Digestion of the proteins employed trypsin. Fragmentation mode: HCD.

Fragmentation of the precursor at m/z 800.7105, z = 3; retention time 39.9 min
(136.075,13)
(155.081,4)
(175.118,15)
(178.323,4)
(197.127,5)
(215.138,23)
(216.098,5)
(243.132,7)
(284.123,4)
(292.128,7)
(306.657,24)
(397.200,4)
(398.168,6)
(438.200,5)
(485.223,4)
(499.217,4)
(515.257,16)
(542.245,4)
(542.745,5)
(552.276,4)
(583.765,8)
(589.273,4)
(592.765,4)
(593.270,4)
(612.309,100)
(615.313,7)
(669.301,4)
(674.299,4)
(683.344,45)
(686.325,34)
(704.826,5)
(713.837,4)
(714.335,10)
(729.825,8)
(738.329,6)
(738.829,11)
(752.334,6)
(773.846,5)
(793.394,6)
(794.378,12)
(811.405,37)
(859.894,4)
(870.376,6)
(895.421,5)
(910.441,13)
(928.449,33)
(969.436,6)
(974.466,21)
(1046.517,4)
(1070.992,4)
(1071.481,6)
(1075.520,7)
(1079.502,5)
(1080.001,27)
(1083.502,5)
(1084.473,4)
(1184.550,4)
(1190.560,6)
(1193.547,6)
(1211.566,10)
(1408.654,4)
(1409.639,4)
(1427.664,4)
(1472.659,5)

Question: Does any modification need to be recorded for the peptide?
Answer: Nope.

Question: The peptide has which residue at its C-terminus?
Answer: Arginine, written R.

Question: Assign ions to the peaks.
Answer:
- y1 +R, 175.118
- y4 +PQD, 515.257
- y5 +P, 612.309
- y5^2+, 306.657
- y6 +A, 683.344
- y7 +Q, 811.405
- y8 +Y, 974.466
- y9 +T, 1075.520
- y13, 1472.659
- y19^2+, 1079.502
- b2 +EL, 243.132
- b8, 928.449
- b11 +PGE, 1211.566
- b13^2+ +NT, 713.837
- y7-H2O, 793.394
- y7-NH3, 794.378
- y7-H2O^2+, 397.200
- y19-NH3^2+, 1070.992
- b8-H2O, 910.441
- b11-H2O, 1193.547
- b13-H2O, 1408.654
- b13-NH3, 1409.639
- b13-H2O^2+, 704.826
- a2, 215.138
- internal PG, 155.081
- internal NT, 216.098
- internal PGE, 284.123
- internal YQ, 292.128
- internal PGEN, 398.168
- internal PPQD, 438.200
- internal PGENT, 499.217
- internal PRGYD, 589.273
- internal PPRGYD, 686.325
- immonium Y, 136.075

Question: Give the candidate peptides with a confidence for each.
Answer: ELPPRGYDPGENTYQAPPQDR
Assignment confidence: 99%
Close rivals: none

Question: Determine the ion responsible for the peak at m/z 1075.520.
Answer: The identity of the m/z 1075.520 peak is y9: the last 9 residues (TYQAPPQDR), charge 1+.

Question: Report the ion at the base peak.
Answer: The ion at m/z 612.309 is y5, corresponding to the last 5 residues (PPQDR), charge 1+.

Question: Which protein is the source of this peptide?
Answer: Aconitate hydratase, mitochondrial (RHTO0S_03e11430g, A0A061AM03, Rhodotorula toruloides), residues 533 to 553; the same sequence is also encoded elsewhere (other genes: 2).